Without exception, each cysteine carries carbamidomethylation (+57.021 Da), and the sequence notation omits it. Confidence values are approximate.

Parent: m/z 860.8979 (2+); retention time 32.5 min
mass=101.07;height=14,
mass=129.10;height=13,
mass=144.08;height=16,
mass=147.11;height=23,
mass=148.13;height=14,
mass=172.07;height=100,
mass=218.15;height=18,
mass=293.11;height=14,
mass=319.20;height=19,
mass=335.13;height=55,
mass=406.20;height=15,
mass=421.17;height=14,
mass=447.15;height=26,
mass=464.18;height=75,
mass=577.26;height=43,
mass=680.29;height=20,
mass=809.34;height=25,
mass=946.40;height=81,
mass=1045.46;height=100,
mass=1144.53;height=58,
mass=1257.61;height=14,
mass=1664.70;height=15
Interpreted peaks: 147.11 y(1) +K | 218.15 y(2) +A | 319.20 y(3) +T | 680.29 y(6) +DMD | 809.34 y(7) +E | 946.40 y(8) +H | 1045.46 y(9) +V | 1144.53 y(10) +V | 1257.61 y(11) +L | 172.07 b(1) +(carb)-Q | 335.13 b(2) +Y | 464.18 b(3) +E | 577.26 b(4) +L | 129.10 y(1)-18 | 447.15 b(3)-17 | 144.08 a(1) | 293.11 int. YE | 406.20 int. YEL
Peptide candidates:
1) (carb)-QYELVVHEDMDTAK (strong, 90%)
PTMs: carbamylation on the N-terminus; Molecular formula: C73H113N19O27S; Precursor mass error: +2.2 ppm; Share of listed intensity explained: 93%; Cleavages seen: 11 of 13; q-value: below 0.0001; Protein's organism: Mus musculus

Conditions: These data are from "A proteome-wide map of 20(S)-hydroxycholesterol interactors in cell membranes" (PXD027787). This sample is of Mus musculus origin. Experimental condition: strain: NIH3T3; material: cell lysate; extract: biotinylated 20(S)-hydroxycholesterol probe pulldown. Digested with trypsin. Fragmentation = HCD.